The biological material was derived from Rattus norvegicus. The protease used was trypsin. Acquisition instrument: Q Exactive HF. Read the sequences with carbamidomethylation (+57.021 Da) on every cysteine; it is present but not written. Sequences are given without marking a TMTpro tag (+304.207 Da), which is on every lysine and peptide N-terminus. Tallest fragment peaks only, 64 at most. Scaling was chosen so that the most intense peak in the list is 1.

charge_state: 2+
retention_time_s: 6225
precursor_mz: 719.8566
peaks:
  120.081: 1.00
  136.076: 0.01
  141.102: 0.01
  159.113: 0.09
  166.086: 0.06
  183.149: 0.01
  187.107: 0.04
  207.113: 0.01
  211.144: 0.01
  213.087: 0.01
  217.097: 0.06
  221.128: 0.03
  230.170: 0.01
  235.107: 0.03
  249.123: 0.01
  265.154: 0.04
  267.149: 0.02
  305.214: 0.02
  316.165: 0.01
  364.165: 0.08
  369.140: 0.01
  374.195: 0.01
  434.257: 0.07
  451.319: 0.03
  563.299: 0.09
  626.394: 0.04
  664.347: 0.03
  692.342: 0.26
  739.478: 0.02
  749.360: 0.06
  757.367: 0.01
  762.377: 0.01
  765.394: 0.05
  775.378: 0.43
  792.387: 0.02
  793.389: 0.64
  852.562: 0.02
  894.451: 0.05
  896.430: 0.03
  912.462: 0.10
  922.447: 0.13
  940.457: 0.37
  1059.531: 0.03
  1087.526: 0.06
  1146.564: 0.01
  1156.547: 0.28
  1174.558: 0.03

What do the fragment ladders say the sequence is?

The neutral mass is 1437.699 Da for the 2+ precursor at m/z 719.8566.

b ladder (N-terminus first), start = proton (1.007):
b1 434.257: +433.250 = E with the terminal +304.21
b2 563.299: +129.042 = E
b3 692.342: +129.043 = E
b4 793.389: +101.047 = T
b5 940.457: +147.068 = F
b6 1087.526: +147.069 = F
b7 1174.558: +87.032 = S
Mass difference, last b ion to MH+ minus H2O: 246.14 = a mass that would fit F + V

From these steps alone: EEETFFS(246.14 Da).

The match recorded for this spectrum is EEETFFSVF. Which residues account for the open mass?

VF weighs 246.137, for the gap of 246.14.
Total: 1437.699 Da calculated, 1437.699 Da from the precursor.

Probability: 99%
Peak annotations:
120.081  imm. F
793.389  b4+
775.378  b4-H2O+
940.457  b5+
1156.547  b7-H2O+
692.342  b3+
922.447  b5-H2O+
912.462  a5+
159.113  internal SV-CO
563.299  b2+
434.257  b1+
1087.526  b6+
217.097  internal FS-H2O
166.086  y1+
765.394  a4+
265.154  y2+
187.107  internal SV
1174.558  b7+
664.347  a3+
1059.531  a6+
221.128  internal TF-CO
235.107  internal FS
305.214  tag ion
249.123  internal TF
1146.564  a7+
207.113  internal FS-CO